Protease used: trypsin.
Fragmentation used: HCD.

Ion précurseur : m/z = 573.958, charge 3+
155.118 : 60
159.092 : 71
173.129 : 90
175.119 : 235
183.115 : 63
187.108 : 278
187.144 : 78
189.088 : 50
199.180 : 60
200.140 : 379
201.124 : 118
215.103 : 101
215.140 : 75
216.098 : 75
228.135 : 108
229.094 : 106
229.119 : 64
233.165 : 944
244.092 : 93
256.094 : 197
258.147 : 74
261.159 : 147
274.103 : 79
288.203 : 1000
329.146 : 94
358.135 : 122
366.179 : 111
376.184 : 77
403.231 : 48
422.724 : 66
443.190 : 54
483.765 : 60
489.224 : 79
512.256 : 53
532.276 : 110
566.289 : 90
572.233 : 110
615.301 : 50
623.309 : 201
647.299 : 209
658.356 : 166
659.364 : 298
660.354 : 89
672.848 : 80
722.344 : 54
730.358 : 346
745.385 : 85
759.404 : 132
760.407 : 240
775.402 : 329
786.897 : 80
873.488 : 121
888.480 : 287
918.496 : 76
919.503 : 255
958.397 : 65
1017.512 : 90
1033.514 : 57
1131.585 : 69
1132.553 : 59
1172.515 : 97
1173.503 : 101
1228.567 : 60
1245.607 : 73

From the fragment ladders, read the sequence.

The uncharged mass of the precursor at m/z 573.958 (3+) is 1718.852 Da.

From a start of water plus a proton (19.018), the y ions read from the C-terminal end:
y1 175.119: +156.101 = R
y2 288.203: +113.084 = L/I
y3 403.231: +115.028 = D
y4 532.276: +129.045 = E
y5 647.299: +115.023 = D
y6 775.402: +128.103 = K
y7 888.480: +113.078 = L/I
y8 1017.512: +129.032 = E
y10 1245.607: +228.095 = a gap that may be D + L/I, or E + V, or M + P, or N + N (this step gives no order)
Gap between the last y ion and the whole peptide (MH+): 474.25 = residues not identified by this step

Reading the b ions from the N-terminus, with a proton (1.007) as the start:
b2 261.159: +260.152 = a gap that may be F + L/I (this step gives no order)
b3 376.184: +115.025 = D

The complement of y 1245.607 lies 99.08 from b 376.184: V

From these steps alone: (260.152 Da)DV(228.095 Da)ELKDEDLR. I and L are not distinguished.

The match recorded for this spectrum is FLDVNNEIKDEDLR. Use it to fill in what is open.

260.152 Da is FL, whose residues add up to 260.152.
228.095 Da is NN, whose residues add up to 228.086.
Calculated mass 1718.848 Da; observed 1718.852 Da.

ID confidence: 0.99
Matched peaks:
- y2, 288.203
- a2, 233.165
- y12(2+), 730.358
- y6, 775.402
- y7, 888.480
- int(DV-CO), 187.108
- y1, 175.119
- y5, 647.299
- y10(2+), 623.309
- b2, 261.159
- int(NNE), 358.135
- int(LD-CO), 201.124
- y4, 532.276
- int(NN), 229.094
- int(DV), 215.103
- int(DVN), 329.146
- int(NE), 244.092
- y9(2+), 566.289
- y8, 1017.512
- y11(2+), 672.848
- y13(2+), 786.897
- b3, 376.184
- int(NE-CO), 216.098
- y10, 1245.607
- y9, 1131.585
- int(LD), 229.119
- y10-NH3, 1228.567
- int(DVNN), 443.190
- y3, 403.231